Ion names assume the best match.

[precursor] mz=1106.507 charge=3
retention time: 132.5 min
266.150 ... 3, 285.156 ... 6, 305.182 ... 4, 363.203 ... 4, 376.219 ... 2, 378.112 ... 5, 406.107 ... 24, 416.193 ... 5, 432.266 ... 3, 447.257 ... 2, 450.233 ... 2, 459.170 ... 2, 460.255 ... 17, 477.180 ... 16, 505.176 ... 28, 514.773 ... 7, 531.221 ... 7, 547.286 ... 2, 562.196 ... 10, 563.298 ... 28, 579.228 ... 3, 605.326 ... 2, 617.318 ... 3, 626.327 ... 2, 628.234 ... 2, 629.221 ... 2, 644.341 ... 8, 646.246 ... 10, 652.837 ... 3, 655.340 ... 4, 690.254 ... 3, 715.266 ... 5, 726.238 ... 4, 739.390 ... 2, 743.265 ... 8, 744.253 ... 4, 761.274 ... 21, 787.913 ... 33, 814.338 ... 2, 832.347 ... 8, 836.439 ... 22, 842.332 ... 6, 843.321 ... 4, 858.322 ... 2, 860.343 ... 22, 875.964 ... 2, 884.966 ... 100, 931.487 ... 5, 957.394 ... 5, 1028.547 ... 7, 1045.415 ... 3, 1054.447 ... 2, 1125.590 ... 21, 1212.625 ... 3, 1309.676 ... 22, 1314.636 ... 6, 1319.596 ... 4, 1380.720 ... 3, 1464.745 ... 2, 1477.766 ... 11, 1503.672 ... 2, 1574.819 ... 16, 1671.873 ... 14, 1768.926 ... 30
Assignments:
| m/z | ion |
|---|---|
| 305.182 | y3 |
| 376.219 | y4 |
| 447.257 | y5 |
| 605.326 | y7 |
| 931.487 | y11 |
| 1028.547 | y12 |
| 514.773 | y12^2 |
| 1125.590 | y13 |
| 563.298 | y13^2 |
| 1212.625 | y14 |
| 1309.676 | y15 |
| 655.340 | y15^2 |
| 1380.720 | y16 |
| 1477.766 | y17 |
| 739.390 | y17^2 |
| 1574.819 | y18 |
| 787.913 | y18^2 |
| 1671.873 | y19 |
| 836.439 | y19^2 |
| 1768.926 | y20 |
| 884.966 | y20^2 |
| 1314.636 | y28^2 |
| 406.107 | b3 |
| 505.176 | b4 |
| 562.196 | b5 |
| 690.254 | b6 |
| 875.964 | y20-18^2 |
| 378.112 | a3 |
| 477.180 | a4 |
| 266.150 | int(PPA) |
| 285.156 | int(VGQ) |
| 363.203 | int(PPPA) |
| 416.193 | int(PGFN) |
| 450.233 | int(PPAPS) |
| 460.255 | int(PPPPA) |
| 531.221 | int(PGFND) |
| 547.286 | int(PPPAPS) |
| 646.246 | int(PGFNDD) |
Ranked matches:
1. C[+39.9949]DFVGQPGFNDDDVPPPPAPSPPPSAASAAASAK - more likely than not
Observed mass: 3316.499 Da

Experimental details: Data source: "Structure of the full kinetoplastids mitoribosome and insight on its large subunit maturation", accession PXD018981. The study's record names Leishmania tarentolae and Trypanosoma cruzi cruzi. The enzyme used for digestion was trypsin. MS used: Q Exactive.